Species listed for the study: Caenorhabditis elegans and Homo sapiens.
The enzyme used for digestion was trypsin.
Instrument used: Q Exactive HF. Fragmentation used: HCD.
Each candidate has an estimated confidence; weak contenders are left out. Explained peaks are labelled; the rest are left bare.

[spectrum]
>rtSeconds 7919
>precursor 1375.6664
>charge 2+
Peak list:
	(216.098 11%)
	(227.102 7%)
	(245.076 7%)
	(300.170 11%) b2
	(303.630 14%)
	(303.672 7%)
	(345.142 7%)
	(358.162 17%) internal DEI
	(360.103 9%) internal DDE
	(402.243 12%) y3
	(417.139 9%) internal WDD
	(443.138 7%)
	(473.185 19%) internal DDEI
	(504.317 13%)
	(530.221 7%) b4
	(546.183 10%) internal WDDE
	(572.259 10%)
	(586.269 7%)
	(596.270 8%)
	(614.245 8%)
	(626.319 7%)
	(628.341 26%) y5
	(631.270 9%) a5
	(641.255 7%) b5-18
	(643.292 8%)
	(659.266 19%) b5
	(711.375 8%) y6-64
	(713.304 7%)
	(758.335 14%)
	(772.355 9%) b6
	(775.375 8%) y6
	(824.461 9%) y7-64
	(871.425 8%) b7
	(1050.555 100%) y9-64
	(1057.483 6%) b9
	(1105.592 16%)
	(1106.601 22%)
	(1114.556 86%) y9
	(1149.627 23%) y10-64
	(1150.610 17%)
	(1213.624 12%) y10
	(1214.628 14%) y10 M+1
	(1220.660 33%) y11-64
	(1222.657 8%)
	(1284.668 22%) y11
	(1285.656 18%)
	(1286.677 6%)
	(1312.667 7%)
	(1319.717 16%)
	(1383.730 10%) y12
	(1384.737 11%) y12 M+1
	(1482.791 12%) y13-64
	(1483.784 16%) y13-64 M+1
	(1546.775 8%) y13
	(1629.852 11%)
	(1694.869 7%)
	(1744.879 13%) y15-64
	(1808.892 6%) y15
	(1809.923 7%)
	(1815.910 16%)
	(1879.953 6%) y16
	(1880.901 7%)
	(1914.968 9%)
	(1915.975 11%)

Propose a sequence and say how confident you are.
IWDDEIVADFYVAVPEIM[Oxidation]PELNR
Conf.: 0.99

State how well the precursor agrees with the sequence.
The computed m/z is 1375.6727; the error is therefore -4.6 ppm.

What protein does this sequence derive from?
Large ribosomal subunit protein uL1m (MRPL1, Q9BYD6, Homo sapiens), residues 187 to 209.